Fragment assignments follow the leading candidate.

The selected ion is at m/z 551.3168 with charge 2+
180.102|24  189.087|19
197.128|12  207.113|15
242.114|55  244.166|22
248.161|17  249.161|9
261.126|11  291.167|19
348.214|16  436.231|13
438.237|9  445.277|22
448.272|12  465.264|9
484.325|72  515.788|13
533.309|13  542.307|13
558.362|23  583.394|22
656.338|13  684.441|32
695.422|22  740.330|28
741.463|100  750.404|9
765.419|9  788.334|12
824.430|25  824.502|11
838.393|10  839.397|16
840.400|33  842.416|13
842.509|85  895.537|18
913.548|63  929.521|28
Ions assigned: 484.325 y4, 583.394 y5, 684.441 y6, 741.463 y7, 842.509 y8, 913.548 y9, 189.087 b2, 824.502 y8-H2O, 895.537 y9-H2O, 448.272 y9-H2O++, 242.114 b3-H2O, 542.307 precursor-H2O++, 197.128 int VP
Sequence: STATGTVPVLR
Assignment confidence: secure, 99%
Competing matches: none close
Formula: C47H84N14O16
Monoisotopic mass: 1100.6190 Da
Error: +0.1 ppm
Backbone bonds with an ion: 6 of 10
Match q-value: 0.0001
Organism: Saccharomyces cerevisiae
Order taken from the database: S1-T2, P8-R11

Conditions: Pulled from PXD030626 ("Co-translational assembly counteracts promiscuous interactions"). Biological source: Saccharomyces cerevisiae. Recorded for this sample: material: affinity pull-down eluate. Enzyme used for proteolysis: trypsin. Acquisition was done on Orbitrap Fusion Lumos. The software merged each recognised isotope cluster into one peak at charge 1.